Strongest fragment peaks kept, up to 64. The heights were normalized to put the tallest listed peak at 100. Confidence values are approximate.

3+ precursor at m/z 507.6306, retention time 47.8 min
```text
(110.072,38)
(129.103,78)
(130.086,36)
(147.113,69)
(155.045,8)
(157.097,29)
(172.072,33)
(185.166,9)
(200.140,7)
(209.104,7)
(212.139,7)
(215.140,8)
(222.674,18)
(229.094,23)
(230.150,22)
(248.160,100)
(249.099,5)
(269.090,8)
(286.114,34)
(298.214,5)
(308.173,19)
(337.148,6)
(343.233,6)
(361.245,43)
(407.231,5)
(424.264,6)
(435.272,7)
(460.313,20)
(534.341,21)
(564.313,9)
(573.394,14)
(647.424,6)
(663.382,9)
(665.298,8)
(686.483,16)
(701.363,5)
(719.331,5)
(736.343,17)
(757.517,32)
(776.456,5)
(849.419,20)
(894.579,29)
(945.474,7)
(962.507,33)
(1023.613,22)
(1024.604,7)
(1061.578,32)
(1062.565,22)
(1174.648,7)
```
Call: VGNNLEHALLVLTK
Estimated probability: 99%
Alternative assignments: nothing close
Modifications: none; Molecular formula: C68H117N19O20; Precursor mass error: -1.5 ppm; Explained intensity: 72%; Bonds covered: 10 of 13; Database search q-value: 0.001; Source protein: Cyclic di-AMP receptor B (darB, O31698); Residues: 29-42; Organism: Bacillus subtilis; Stretches of unproven order: V1-G2, N3-L5
Ions assigned:
```text
(110.072,38) <H immonium>
(129.103,78) <a2>
(130.086,36) <y1-NH3>
(147.113,69) <y1>
(155.045,8) <unassigned>
(157.097,29) <b2>
(172.072,33) <int. GN>
(185.166,9) <unassigned>
(200.140,7) <unassigned>
(209.104,7) <int. HA>
(212.139,7) <unassigned>
(215.140,8) <int. LT>
(222.674,18) <unassigned>
(229.094,23) <int. NN>
(230.150,22) <y2-H2O>
(248.160,100) <y2>
(249.099,5) <unassigned>
(269.090,8) <unassigned>
(286.114,34) <int. GNN>
(298.214,5) <int. ALL>
(308.173,19) <unassigned>
(337.148,6) <unassigned>
(343.233,6) <y3-H2O>
(361.245,43) <y3>
(407.231,5) <unassigned>
(424.264,6) <unassigned>
(435.272,7) <int. HALL>
(460.313,20) <y4>
(534.341,21) <unassigned>
(564.313,9) <unassigned>
(573.394,14) <y5>
(647.424,6) <unassigned>
(663.382,9) <unassigned>
(665.298,8) <unassigned>
(686.483,16) <y6>
(701.363,5) <unassigned>
(719.331,5) <unassigned>
(736.343,17) <unassigned>
(757.517,32) <y7>
(776.456,5) <unassigned>
(849.419,20) <unassigned>
(894.579,29) <y8>
(945.474,7) <unassigned>
(962.507,33) <unassigned>
(1023.613,22) <y9>
(1024.604,7) <unassigned>
(1061.578,32) <b10>
(1062.565,22) <unassigned>
(1174.648,7) <unassigned>
```

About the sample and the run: Organism of origin: Bacillus subtilis subsp. subtilis str. 168. The peptides come from proteins digested with trypsin. Note that fragmentation was by HCD.